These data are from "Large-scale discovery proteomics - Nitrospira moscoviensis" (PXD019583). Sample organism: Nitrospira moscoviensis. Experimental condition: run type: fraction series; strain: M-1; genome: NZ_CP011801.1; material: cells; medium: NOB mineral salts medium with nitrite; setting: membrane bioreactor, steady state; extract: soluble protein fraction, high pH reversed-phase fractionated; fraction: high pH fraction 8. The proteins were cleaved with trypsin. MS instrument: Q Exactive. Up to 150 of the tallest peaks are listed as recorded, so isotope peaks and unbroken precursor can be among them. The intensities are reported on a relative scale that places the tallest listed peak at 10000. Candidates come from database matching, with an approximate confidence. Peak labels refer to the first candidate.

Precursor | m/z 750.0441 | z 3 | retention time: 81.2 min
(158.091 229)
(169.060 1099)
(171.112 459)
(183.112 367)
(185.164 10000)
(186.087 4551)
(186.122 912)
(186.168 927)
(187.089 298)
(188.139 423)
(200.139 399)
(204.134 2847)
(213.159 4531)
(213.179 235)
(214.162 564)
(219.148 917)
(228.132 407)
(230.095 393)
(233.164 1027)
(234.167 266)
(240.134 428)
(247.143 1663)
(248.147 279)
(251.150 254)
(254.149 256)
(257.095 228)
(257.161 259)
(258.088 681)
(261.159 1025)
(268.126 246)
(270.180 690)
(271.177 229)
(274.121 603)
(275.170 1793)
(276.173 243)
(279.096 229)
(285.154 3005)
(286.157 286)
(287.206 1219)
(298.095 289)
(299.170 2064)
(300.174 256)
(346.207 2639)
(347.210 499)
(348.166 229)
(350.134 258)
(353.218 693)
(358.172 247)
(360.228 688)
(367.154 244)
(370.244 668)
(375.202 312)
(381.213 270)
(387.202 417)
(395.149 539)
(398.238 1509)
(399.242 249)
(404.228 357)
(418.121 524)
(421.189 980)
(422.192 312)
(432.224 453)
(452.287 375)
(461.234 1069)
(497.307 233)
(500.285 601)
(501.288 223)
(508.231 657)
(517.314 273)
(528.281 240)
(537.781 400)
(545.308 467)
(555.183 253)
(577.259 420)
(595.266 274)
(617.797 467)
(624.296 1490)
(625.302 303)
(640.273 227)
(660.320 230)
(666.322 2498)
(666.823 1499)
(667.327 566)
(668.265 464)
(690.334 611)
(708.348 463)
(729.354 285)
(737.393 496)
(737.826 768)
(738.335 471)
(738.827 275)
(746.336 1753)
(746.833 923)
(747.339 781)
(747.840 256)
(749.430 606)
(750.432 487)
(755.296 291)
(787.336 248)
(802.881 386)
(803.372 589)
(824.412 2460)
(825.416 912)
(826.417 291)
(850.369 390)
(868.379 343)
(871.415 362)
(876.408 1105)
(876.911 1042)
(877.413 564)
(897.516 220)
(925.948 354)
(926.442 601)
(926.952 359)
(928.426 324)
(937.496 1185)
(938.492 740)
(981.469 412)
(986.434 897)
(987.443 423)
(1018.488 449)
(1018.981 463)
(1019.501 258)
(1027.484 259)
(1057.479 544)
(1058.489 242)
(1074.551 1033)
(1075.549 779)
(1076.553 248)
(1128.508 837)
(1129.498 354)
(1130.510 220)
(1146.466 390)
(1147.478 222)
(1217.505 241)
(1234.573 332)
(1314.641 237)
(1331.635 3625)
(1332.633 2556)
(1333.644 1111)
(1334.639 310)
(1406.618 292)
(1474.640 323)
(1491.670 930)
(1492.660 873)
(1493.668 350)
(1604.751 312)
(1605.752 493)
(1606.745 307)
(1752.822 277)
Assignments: 158.09 (int(GQ-CO)), 171.11 (int(LG)), 185.16 (a2), 186.09 (int(GQ)), 186.12 (y2-H2O), 186.17 (a2 M+1), 187.09 (int(GQ) M+1), 200.14 (int(QV-CO)), 204.13 (y2), 213.16 (b2), 214.16 (b2 M+1), 219.15 (int(VF-CO)), 228.13 (int(QV)), 230.10 (int(C(cam)P-CO)), 233.16 (int(FL-CO)), 234.17 (int(FL-CO) M+1), 247.14 (int(VF)), 248.15 (int(VF) M+1), 251.15 (int(HL)), 257.16 (y3-H2O), 258.09 (int(C(cam)P)), 261.16 (int(FL)), 270.18 (b3), 274.12 (int(LC(cam))), 275.17 (y3), 276.17 (y3 M+1), 279.10 (int(YD)), 285.15 (int(GQV)), 286.16 (int(GQV) M+1), 298.10 (int(C(cam)H)), 299.17 (int(LGQ)), 300.17 (int(LGQ) M+1), 346.21 (y4), 347.21 (y4 M+1), 350.13 (int(YDA)), 360.23 (int(VFL)), 370.24 (a4), 375.20 (int(QVF)), 381.21 (b4-NH3), 395.15 (int(PC(cam)H)), 398.24 (b4), 399.24 (b4 M+1), 418.12 (int(C(cam)PC(cam))), 421.19 (int(FLC(cam))), 422.19 (int(FLC(cam)) M+1), 432.22 (int(GQVF)), 461.23 (y5), 497.31 (b5), 508.23 (int(PC(cam)HL)), 537.78 (y10(2+)), 595.27 (int(PC(cam)HLS)), 617.80 (y11(2+)), 624.30 (y6), 625.30 (y6 M+1), 660.32 (y17(3+)), 666.32 (y12(2+)), 666.82 (y12(2+) M+1), 667.33 (y12(2+) M+2), 708.35 (int(PC(cam)HLSI)), 737.83 (y13-NH3(2+)), 746.34 (y13(2+)), 746.83 (y13(2+) M+1), 747.34 (y13(2+) M+2), 747.84 (y13(2+) M+3), 802.88 (y14(2+)), 824.41 (y8), 825.42 (y8 M+1), 826.42 (y8 M+2), 876.41 (y15(2+)), 876.91 (y15(2+) M+1), 877.41 (y15(2+) M+2), 925.95 (y16(2+)), 926.44 (y16(2+) M+1), 926.95 (y16(2+) M+2), 937.50 (y9), 938.49 (y9 M+1), 981.47 (y17-NH3(2+)), 1018.49 (y18(2+)), 1018.98 (y18(2+) M+1), 1074.55 (y10), 1075.55 (y10 M+1), 1076.55 (y10 M+2), 1234.57 (y11), 1331.64 (y12), 1332.63 (y12 M+1), 1333.64 (y12 M+2), 1334.64 (y12 M+3), 1474.64 (y13-NH3), 1491.67 (y13), 1604.75 (y14), 1605.75 (y14 M+1), 1606.75 (y14 M+2)
Rank 1: VLGQVFLC(cam)PC(cam)HLSIYDAAGK (very high, 99%)
Modified residues: carbamidomethylation on C8 and carbamidomethylation on C10; Elemental formula: C101H158N26O28S2; Monoisotopic mass: 2247.1180 Da; Error: -3.4 ppm; Intensity explained: 79%; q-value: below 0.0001; From protein: Putative Quinol-cytochrome c reductase, FeS subunit, modulated with PRC-barrel (Modular protein) (NITMOv2_0734, A0A0K2G8A8); Residues: 252-271; Organism: Nitrospira moscoviensis; Observed mass: 2247.110 Da